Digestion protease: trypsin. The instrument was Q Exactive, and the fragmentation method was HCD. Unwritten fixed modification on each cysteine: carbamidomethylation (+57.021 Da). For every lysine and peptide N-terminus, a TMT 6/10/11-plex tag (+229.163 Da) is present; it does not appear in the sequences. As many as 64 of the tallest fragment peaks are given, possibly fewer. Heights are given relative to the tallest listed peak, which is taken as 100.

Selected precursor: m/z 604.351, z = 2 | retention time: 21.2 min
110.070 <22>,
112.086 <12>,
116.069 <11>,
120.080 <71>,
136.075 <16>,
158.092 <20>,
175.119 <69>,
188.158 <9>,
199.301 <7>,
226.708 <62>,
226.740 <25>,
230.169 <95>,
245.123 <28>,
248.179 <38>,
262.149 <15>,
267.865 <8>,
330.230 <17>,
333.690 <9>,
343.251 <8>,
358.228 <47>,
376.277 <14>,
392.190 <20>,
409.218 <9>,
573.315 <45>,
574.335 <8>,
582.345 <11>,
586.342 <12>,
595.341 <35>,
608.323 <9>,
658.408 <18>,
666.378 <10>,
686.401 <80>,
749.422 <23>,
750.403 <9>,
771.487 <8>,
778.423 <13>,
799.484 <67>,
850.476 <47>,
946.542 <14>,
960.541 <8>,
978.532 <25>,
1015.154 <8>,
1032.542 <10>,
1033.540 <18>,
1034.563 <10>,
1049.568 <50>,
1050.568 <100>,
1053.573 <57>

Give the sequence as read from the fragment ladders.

The uncharged mass of the precursor at m/z 604.351 (2+) is 1206.687 Da.

Take water plus a proton (19.018) as the start and read the y series from the C-terminus:
y1 175.119: +156.101 = R
y2 262.149: +87.030 = S
y3 409.218: +147.069 = F
y 749.422: +340.204 = residues left unassigned
y 850.476: +101.054 = T
Final y -> MH+: 357.22 = Q with the terminal +229.16

For the b series, read from the N-terminus and start from a proton (1.007):
b1 358.228: +357.221 = Q with the terminal +229.16
b 573.315: +215.087 = perhaps N + T, or Q + S (order unknown)
b 686.401: +113.086 = L/I
b 799.484: +113.083 = L/I
b 946.542: +147.058 = F
From the last b ion up to MH+ less water: 243.14 = perhaps R + S (order unknown)

Joining the ladders at b 573.315 and y 749.422: 114.04 = a mass that would fit N, or G + G

The steps fix QT{114.04}LLFSR, where a mass stands for residues that they leave open. L = Leu or Ile.

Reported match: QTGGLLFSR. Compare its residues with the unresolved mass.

114.04 = GG (calculated 114.043)
Its calculated mass is 1206.692 Da, and the precursor gives 1206.687.

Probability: 99%
Fragment matches: 175.119: y1, 262.149: y2, 409.218: y3, 749.422: y7, 850.476: y8, 358.228: b1, 573.315: b4, 686.401: b5, 799.484: b6, 946.542: b7, 158.092: y1-NH3, 245.123: y2-NH3, 392.190: y3-NH3, 330.230: a1, 658.408: a5, 771.487: a6, 595.341: precursor-H2O++, 112.086: imm R-NH3, 120.080: imm F, 230.169: whole tag